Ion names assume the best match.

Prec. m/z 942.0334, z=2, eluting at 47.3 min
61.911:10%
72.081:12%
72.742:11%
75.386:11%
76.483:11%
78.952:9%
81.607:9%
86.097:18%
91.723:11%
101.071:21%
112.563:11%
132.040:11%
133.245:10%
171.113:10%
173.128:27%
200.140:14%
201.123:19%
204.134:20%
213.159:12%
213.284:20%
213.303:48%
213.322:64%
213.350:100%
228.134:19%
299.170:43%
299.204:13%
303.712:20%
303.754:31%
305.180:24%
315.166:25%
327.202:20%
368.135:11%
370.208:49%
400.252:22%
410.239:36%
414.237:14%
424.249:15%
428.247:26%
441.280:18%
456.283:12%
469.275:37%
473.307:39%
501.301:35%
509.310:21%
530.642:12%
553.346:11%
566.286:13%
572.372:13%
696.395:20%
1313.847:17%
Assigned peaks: 204.134 y2; 305.180 y3; 501.301 y5; 201.123 b2; 315.166 b4; 428.247 b5; 410.239 b5-H2O; 509.310 b6-H2O; 173.128 a2; 400.252 a5; 228.134 internal GGI; 327.202 internal VGGI; 370.208 internal LAAN; 72.081 Imm-V; 86.097 Imm-L/I; 101.071 Imm-Q
Likeliest peptide: TVGGIVLAANTQEKPVTGK, 0.90
Mods: none
Calculated mass: 1882.0524 Da
Error: -0.1 ppm
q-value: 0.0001
Species: Fructobacillus tropaeoli

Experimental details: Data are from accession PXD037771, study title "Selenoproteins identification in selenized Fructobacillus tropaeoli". The sample material stems from Fructobacillus tropaeoli. The sample: strain: CRL 2034; material: cell-free extract; medium: MRSf; time: 24 h growth; extract: size-exclusion chromatography selenium peak fraction, trypsin digest. The enzyme used for digestion was trypsin. These are HCD spectra acquired on Q Exactive HF.